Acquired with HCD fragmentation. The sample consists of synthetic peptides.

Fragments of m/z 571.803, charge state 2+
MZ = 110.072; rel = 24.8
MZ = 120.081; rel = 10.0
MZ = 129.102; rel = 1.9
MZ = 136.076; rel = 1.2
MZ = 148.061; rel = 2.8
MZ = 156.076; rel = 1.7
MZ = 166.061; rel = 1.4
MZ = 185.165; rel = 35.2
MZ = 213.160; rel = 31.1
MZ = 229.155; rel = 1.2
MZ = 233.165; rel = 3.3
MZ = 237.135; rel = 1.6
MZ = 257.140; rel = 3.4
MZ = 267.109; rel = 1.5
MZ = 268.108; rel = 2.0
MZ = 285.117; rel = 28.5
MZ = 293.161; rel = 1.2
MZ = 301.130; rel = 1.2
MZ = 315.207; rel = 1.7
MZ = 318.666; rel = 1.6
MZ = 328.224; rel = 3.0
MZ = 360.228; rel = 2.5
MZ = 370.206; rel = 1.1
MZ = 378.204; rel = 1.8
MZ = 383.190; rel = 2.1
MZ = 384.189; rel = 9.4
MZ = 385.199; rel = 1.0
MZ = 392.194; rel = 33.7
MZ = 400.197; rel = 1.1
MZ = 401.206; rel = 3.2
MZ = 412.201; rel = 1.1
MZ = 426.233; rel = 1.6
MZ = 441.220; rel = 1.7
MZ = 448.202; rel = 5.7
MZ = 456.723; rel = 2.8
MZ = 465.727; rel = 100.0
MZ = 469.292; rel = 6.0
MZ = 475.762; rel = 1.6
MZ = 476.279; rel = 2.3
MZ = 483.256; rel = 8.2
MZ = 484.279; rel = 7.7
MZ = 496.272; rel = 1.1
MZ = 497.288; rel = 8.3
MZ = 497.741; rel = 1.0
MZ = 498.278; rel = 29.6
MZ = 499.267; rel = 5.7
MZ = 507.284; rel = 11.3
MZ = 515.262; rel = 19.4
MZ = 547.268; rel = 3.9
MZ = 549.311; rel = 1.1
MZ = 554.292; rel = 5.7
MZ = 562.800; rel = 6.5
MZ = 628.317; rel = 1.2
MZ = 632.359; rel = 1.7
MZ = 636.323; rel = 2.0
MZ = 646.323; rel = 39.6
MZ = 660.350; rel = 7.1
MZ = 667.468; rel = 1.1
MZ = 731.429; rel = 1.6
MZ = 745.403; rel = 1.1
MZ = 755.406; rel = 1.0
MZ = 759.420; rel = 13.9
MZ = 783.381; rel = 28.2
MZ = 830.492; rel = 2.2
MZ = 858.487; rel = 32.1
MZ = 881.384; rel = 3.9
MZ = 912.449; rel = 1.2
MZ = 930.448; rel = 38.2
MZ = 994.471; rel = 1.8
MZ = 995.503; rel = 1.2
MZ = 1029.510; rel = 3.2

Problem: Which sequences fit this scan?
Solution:
- LVFHYVVHE [0.99]

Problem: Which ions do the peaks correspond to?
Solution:
148.061  y1
285.117  y2
384.189  y3
483.256  y4
646.323  y5
783.381  y6
392.194  y6^2+
930.448  y7
465.727  y7^2+
1029.510  y8
515.262  y8^2+
213.160  b2
360.228  b3
497.288  b4
660.350  b5
759.420  b6
858.487  b7
498.278  b8^2+
267.109  y2-H2O
383.190  y6-H2O^2+
456.723  y7-H2O^2+
185.165  a2
469.292  a4
632.359  a5
731.429  a6
830.492  a7
562.800  precursor-H2O^2+
237.135  internal VH
301.130  internal HY
400.197  internal HYV
499.267  internal HYVV
547.268  internal VFHY
110.072  immonium H
120.081  immonium F
136.076  immonium Y

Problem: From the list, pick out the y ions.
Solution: y1, y2, y3, y4, y5, y6, y7 and y8.

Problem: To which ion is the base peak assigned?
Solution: Assignment for m/z 465.727: y7^2+, i.e. the last 7 residues (FHYVVHE), charge 2+.